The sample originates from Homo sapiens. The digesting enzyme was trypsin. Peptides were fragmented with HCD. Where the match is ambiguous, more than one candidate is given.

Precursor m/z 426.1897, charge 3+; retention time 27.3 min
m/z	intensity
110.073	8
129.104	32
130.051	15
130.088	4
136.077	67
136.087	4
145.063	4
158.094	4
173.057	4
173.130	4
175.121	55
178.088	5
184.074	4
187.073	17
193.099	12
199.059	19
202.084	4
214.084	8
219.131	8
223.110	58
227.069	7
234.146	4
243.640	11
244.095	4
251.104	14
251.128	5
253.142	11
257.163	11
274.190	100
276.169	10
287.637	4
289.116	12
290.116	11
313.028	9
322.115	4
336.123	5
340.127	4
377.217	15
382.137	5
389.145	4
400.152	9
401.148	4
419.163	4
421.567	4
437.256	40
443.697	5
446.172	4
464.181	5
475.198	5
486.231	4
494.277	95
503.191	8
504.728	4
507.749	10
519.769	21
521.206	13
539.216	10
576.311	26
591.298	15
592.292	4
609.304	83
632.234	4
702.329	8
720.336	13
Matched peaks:
y1+ +R	175.121
y2+ +V	274.190
y3+ +Y	437.256
y3++	219.131
y4+ +G	494.277
y5+ +D	609.304
b2+ +SY	251.104
b6+	539.216
y1-NH3+	158.094
y2-NH3+	257.163
y5-H2O+	591.298
y6-H2O+	720.336
y10-H2O++	504.728
b5-H2O+	464.181
b6-H2O+	521.206
a2+	223.110
internal SG	145.063
internal DG	173.057
internal SGG-H2O	184.074
internal GE	187.073
internal SGG	202.084
internal GGE	244.095
internal SSGG	289.116
internal DGY	336.123
Y immonium	136.077
Proposed peptide: SYSSGGEDGYVR
ID confidence: 99%
PTMs: none | Calculated mass: 1275.5368 Da | Bond coverage: 7 of 11 | Order taken from the database: S1-Y2, S3-G6